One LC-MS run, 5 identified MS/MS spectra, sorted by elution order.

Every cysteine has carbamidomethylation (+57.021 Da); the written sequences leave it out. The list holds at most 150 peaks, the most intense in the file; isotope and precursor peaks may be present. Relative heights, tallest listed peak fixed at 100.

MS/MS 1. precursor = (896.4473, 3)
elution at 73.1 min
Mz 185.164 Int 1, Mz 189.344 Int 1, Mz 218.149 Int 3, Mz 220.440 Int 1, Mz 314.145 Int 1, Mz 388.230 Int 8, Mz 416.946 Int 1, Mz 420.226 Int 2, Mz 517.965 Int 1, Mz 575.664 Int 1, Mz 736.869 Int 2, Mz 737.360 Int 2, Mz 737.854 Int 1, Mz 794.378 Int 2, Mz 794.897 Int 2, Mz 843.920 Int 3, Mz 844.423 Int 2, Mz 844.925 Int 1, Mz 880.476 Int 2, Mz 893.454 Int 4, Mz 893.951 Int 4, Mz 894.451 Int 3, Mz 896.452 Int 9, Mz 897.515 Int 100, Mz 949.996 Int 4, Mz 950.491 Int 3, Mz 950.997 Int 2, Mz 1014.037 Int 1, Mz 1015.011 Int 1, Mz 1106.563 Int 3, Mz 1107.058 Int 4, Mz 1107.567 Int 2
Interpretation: VGTSMGQQIVVDNRPGAGGAIGSDMAAK - fairly confident
PTMs: none | Calculated monoisotopic mass: 2686.3167 Da | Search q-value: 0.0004 | Taxon: Cupriavidus metallidurans | Measured neutral mass: 2686.320 Da
Annotation: y2+ (218.15); y4+ (420.23); y16++ (736.87); y17++ (794.38); y18++ (843.92); y19++ (893.45); y20++ (950.00); y21++ (1014.04); y23++ (1106.56); y26+++ (844.42); precursor+++ (896.45); int GQQ (314.15); y19++ isotope (893.95); y19++ 2nd isotope (894.45); y20++ isotope (950.49); y20++ 2nd isotope (951.00); y23++ isotope (1107.06); y23++ 2nd isotope (1107.57)

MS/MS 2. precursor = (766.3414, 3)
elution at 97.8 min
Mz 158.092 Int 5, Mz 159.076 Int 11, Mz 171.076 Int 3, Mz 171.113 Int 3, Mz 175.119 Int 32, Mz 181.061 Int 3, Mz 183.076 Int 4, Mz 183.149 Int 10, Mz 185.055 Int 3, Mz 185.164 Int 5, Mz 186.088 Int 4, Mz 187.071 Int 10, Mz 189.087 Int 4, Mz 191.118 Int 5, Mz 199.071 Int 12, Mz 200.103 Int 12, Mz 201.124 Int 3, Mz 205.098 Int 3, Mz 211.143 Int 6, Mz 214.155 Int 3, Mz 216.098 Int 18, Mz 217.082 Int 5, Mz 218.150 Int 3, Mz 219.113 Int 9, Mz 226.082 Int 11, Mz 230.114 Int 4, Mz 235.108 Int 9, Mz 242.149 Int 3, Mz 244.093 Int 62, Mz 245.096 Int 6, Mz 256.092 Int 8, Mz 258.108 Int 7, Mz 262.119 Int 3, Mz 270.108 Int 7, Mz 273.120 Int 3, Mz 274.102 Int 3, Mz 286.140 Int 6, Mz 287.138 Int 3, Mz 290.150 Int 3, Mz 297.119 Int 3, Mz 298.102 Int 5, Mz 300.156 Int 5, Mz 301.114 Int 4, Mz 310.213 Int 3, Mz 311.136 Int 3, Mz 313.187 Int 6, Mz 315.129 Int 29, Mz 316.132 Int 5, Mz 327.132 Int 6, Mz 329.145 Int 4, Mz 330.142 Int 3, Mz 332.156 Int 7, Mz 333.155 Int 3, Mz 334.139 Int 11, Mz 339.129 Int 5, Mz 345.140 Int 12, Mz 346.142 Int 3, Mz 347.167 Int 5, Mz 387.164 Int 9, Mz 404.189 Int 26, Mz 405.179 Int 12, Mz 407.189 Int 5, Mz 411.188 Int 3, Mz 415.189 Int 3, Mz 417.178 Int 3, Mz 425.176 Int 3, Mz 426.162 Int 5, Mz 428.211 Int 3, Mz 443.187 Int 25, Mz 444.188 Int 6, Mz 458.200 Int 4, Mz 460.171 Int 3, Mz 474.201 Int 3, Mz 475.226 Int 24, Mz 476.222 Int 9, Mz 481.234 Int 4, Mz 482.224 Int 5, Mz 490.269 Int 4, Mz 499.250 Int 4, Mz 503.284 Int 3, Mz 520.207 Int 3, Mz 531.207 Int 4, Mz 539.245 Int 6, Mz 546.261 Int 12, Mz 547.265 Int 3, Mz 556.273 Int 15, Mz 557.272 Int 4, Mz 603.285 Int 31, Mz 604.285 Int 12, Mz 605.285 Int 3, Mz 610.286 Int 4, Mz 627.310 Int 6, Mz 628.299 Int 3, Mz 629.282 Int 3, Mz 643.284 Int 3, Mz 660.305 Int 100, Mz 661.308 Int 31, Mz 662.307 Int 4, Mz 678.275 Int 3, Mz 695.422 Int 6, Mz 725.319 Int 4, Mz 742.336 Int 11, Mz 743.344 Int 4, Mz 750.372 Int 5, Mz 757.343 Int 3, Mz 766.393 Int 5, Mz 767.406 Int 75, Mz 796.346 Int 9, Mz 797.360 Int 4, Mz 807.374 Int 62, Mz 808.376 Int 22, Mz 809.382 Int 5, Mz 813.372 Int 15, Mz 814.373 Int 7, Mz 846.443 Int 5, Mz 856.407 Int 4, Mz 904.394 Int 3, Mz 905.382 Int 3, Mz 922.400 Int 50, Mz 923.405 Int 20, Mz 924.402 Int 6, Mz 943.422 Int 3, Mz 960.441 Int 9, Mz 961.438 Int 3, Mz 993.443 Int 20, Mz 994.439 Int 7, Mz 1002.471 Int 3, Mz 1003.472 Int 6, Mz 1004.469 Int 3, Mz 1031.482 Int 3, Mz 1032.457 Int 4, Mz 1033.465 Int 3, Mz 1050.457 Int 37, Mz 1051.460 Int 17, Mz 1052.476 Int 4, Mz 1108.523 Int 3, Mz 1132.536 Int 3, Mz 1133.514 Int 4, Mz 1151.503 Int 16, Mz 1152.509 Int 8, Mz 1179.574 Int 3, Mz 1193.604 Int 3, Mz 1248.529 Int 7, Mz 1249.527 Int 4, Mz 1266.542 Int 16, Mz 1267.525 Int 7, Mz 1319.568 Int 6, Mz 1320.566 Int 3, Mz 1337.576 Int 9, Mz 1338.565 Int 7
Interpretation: NEAQIADAFADTGADFGGAAGGDR - confident
PTMs: none | Calculated monoisotopic mass: 2295.9992 Da | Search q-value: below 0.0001 | Taxon: Cupriavidus metallidurans | Measured neutral mass: 2296.002 Da
Annotation: y1+ (175.12); y3+ (347.17); y4+ (404.19); y5+ (475.23); y6+ (546.26); y7+ (603.29); y8+ (660.31); y9+ (807.37); y10+ (922.40); y11+ (993.44); y12+ (1050.46); y13+ (1151.50); y14+ (1266.54); y15+ (1337.58); b2+ (244.09); b3+ (315.13); b4+ (443.19); b5+ (556.27); b6+ (627.31); b7+ (742.34); b8+ (813.37); b9+ (960.44); b10+ (1031.48); y1-NH3+ (158.09); y2-NH3+ (273.12); y3-NH3+ (330.14); y4-NH3+ (387.16); y5-NH3+ (458.20); y8-NH3+ (643.28); y10-H2O+ (904.39); y10-NH3+ (905.38); y12-H2O+ (1032.46); y14-H2O+ (1248.53); y15-H2O+ (1319.57); b2-H2O+ (226.08); b3-H2O+ (297.12); b3-NH3+ (298.10); b4-H2O+ (425.18); b4-NH3+ (426.16); b5-NH3+ (539.25); b6-NH3+ (610.29); b8-NH3+ (796.35); b9-NH3+ (943.42); a2+ (216.10); a3+ (287.14); int TG (159.08); int GGA (186.09); int AD (187.07); int DT-CO (189.09); int AF-CO (191.12); int DT-H2O (199.07); int AQ (200.10); int FG (205.10); int QI-CO (214.16); int DT (217.08); int AF (219.11); int TGA (230.11); int QI (242.15); int DTG-H2O (256.09); int ADA (258.11); int FGG (262.12); int DTG (274.10); int AFA (290.15); int IAD (300.16); int AGGD (301.11); int EAQ-H2O (311.14); int AQI (313.19); int EAQ (329.15); int FGGA (333.16); int DAF (334.14); int ADTG (345.14); int ADAF (405.18); int QIAD (428.21); b2+ isotope (245.10); b3+ isotope (316.13); int ADTG isotope (346.14); b4+ isotope (444.19); y6+ isotope (547.27); b5+ isotope (557.27); y7+ isotope (604.29); y7+ 2nd isotope (605.29); y8+ isotope (661.31); y8+ 2nd isotope (662.31); b7+ isotope (743.34); y9+ isotope (808.38); y9+ 2nd isotope (809.38); b8+ isotope (814.37); y10+ isotope (923.41); y10+ 2nd isotope (924.40); b9+ isotope (961.44); y11+ isotope (994.44); y12-H2O+ isotope (1033.47); y12+ isotope (1051.46); y13+ isotope (1152.51); y14-H2O+ isotope (1249.53); y15-H2O+ isotope (1320.57)

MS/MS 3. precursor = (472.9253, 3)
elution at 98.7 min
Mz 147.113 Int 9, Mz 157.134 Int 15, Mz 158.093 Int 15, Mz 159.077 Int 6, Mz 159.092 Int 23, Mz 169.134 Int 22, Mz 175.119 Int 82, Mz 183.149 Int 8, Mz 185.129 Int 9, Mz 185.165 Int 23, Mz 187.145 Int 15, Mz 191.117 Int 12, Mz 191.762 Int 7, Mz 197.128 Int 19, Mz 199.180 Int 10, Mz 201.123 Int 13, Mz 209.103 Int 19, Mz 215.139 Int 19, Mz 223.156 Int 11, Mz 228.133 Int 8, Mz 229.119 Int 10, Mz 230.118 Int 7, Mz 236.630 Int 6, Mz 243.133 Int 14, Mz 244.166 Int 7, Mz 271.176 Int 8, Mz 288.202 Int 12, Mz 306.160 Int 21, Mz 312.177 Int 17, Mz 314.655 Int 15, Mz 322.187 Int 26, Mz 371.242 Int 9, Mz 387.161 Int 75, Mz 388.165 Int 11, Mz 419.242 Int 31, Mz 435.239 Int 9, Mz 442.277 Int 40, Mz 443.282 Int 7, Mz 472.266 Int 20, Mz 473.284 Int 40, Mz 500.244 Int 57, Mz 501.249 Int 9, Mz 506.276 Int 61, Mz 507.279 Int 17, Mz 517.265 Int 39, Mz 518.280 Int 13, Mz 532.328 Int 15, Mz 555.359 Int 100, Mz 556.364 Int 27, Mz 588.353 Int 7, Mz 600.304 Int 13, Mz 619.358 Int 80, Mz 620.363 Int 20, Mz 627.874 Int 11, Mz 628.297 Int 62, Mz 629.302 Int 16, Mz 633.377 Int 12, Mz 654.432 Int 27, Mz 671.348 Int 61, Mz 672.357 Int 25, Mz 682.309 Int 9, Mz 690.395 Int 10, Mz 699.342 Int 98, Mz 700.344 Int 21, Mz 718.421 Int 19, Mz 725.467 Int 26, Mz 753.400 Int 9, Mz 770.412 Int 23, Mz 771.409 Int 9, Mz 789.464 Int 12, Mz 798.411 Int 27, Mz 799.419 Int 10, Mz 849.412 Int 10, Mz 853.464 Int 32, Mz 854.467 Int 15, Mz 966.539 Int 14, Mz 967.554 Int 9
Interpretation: RDDLQAVIAM(+15.99)LR - confident
PTMs: oxidation on M10 | Calculated monoisotopic mass: 1415.7555 Da | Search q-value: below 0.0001 | Taxon: Cupriavidus metallidurans | Measured neutral mass: 1415.754 Da
Annotation: y1+ (175.12); y2+ (288.20); y3+ (435.24); y4+ (506.28); y5+ (619.36); y6+ (718.42); y7+ (789.46); b3+ (387.16); b4+ (500.24); b5+ (628.30); b5++ (314.66); b6+ (699.34); b7+ (798.41); y1-NH3+ (158.09); y2-NH3+ (271.18); y3-CH4SO+ (371.24); y4-CH4SO+ (442.28); y5-CH4SO+ (555.36); y6-CH4SO+ (654.43); y7-CH4SO+ (725.47); b6-NH3+ (682.31); a6+ (671.35); a7+ (770.41); int IA-CO (157.13); int IA (185.13); int DL-CO (201.12); int DL (229.12); b3+ isotope (388.17); y4-CH4SO+ isotope (443.28); b4+ isotope (501.25); y4+ isotope (507.28); y5-CH4SO+ isotope (556.36); y5+ isotope (620.36); b5+ isotope (629.30); a6+ isotope (672.36); b6+ isotope (700.34); a7+ isotope (771.41); b7+ isotope (799.42)

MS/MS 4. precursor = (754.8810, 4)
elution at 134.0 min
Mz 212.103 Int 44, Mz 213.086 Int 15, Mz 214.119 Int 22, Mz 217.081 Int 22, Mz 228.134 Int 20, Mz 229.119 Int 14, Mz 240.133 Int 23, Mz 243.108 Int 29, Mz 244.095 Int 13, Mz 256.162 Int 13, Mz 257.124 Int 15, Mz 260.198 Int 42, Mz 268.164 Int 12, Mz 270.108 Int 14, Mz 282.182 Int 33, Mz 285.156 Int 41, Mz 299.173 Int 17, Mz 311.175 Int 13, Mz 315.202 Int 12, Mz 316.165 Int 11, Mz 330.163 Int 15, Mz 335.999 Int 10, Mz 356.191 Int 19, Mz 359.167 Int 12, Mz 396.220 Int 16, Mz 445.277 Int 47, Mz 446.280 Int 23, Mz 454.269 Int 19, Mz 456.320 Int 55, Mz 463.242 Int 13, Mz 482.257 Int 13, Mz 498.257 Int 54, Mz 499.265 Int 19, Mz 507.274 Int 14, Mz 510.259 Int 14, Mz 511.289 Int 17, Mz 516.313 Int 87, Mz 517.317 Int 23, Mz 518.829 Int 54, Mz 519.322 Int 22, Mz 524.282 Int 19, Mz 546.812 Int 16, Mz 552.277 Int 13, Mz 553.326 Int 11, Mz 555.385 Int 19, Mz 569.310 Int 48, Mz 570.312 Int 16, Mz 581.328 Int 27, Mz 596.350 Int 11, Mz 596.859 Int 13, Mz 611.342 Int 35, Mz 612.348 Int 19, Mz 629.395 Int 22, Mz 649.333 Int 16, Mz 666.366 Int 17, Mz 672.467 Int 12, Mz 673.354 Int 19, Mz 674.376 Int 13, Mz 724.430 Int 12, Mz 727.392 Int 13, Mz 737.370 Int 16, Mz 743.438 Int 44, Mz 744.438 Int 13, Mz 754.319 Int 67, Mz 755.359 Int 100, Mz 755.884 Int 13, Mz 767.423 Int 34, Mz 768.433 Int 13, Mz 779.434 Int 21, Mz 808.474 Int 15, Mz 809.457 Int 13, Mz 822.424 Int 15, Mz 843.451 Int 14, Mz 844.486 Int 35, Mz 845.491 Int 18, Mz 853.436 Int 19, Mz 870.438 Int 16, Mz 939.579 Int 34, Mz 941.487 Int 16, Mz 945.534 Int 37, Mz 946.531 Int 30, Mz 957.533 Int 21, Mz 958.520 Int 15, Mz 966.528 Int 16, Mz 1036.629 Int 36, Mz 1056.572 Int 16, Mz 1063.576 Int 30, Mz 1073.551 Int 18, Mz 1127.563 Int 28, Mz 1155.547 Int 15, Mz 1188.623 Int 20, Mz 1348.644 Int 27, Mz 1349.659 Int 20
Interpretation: GTAPALTDILGGQVNLM(+15.99)CDQTTNIAGQLK - fairly confident
PTMs: oxidation on M17 | Calculated monoisotopic mass: 3015.5005 Da | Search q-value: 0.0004 | Taxon: Cupriavidus metallidurans | Measured neutral mass: 3015.495 Da
Annotation: y2+ (260.20); y4+ (445.28); y5+ (516.31); y6+ (629.40); y6++ (315.20); y7+ (743.44); y8+ (844.49); y9+ (945.53); y11+ (1188.62); y12+ (1348.64); b6+ (511.29); y10-NH3+ (1056.57); b3-H2O+ (212.10); b9-H2O+ (822.42); int LGG (228.13); int APA (240.13); int GGQ (243.11); int AGQ (257.12); int PAL (282.18); int GQV (285.16); int NIA (299.17); int LTD (330.16); int LGGQ (356.19); int PALTD (498.26); int PALTDI (611.34); y4+ isotope (446.28); int PALTD isotope (499.27); y5+ isotope (517.32); int PALTDI isotope (612.35); y7+ isotope (744.44); y8+ isotope (845.49); y9+ isotope (946.53)

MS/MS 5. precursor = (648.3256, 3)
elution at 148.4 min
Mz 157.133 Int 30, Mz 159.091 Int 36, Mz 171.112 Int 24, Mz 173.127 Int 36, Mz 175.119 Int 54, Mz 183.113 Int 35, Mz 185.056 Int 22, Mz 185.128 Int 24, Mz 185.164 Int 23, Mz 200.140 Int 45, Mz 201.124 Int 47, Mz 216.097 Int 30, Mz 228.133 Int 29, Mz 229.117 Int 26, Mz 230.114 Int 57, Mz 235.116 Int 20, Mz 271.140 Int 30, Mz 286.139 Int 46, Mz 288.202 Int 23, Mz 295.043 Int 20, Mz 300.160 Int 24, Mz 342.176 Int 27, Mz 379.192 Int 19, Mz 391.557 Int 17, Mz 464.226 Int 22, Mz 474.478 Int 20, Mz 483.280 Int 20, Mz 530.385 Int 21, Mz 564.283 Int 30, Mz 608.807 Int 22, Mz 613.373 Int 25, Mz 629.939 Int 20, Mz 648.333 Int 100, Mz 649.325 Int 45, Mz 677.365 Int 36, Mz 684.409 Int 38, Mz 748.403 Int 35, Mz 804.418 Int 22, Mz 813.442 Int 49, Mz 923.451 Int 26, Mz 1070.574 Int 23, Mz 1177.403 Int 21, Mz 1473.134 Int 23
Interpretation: AAQALVDSYFEALEM(+15.99)IR - fairly confident
PTMs: oxidation on M15 | Calculated monoisotopic mass: 1941.9506 Da | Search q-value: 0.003 | Taxon: Cupriavidus metallidurans | Measured neutral mass: 1941.955 Da
Annotation: y1+ (175.12); y2+ (288.20); y4+ (564.28); y5+ (677.37); y6+ (748.40); b3+ (271.14); b4+ (342.18); y7-CH4SO+ (813.44)

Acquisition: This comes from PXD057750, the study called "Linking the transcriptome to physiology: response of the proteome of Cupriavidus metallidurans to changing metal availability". Taxon: Cupriavidus metallidurans CH34. Cupriavidus metallidurans CH34 and its plasmid-free derivative AE104 were challenged with a toxic metal mix or starved of metals with EDTA and compared with untreated controls. Label-free bottom-up proteomics measured the proteome changes after 3 hours (1.5 cell duplications), in soluble and membrane fractions. Conditions of this sample: medium: Tris-buffered mineral salt medium with sodium gluconate. Digest: trypsin. These are HCD spectra acquired on Orbitrap Exploris 480.